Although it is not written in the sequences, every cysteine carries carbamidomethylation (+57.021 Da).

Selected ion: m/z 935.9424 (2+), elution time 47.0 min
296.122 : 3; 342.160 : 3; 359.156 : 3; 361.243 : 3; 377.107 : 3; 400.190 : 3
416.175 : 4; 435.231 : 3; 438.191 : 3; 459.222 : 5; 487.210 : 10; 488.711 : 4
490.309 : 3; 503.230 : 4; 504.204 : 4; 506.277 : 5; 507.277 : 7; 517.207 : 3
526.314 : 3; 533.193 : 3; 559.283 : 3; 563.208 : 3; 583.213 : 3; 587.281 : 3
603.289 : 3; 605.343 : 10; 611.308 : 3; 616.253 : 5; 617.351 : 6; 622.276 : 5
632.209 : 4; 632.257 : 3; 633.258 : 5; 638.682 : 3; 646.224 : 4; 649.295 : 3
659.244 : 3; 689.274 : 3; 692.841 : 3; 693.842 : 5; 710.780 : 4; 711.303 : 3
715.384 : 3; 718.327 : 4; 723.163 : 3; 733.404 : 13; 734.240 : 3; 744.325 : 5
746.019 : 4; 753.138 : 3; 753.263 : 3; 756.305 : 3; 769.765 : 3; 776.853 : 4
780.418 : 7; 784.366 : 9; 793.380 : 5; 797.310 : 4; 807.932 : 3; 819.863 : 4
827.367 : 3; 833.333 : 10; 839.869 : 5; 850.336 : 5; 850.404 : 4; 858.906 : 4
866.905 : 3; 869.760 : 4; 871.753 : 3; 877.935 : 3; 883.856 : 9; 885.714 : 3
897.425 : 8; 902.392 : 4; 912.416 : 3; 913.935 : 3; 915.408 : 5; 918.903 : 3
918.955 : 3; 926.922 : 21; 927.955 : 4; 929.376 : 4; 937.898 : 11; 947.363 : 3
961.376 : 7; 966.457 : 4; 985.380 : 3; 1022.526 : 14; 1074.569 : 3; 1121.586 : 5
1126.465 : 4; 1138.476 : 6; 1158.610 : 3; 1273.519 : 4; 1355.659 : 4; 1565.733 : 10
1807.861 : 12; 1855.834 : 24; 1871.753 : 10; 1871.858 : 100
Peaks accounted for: 416.175: b4+; 435.231: y3+; 459.222: a5+; 487.210: b5+; 506.277: y4+; 605.343: y5+; 611.308: y10++; 632.257: b6-H2O+; 633.258: b6-NH3+; 692.841: y11++; 733.404: y6+; 797.310: b7+; 926.922: p-H2O++; 1074.569: y9+; 1138.476: b10+
Assignment: GTEQAYM[Oxidation]NNIQVAM[Oxidation]LR
Reliability: 99%
PTMs: oxidation on M7 and oxidation on M14 | Chemical formula: C77H127N23O27S2 | Calculated monoisotopic mass: 1869.8713 Da | Precursor mass error: -0.6 ppm | Share of listed intensity explained: 17% | Bonds covered: 8 of 15
Probably co-isolated: TWNDM[Oxidation]SVNQYQQTLK, 2+, precursor 936.43. Ions: 361.243: y3+; 780.418: y6+; 850.336: b7+; 1022.526: y8+; 1121.586: y9+; 1355.659: y11+

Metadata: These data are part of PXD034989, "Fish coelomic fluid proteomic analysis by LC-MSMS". Enzyme: trypsin. The spectra were recorded on timsTOF Pro.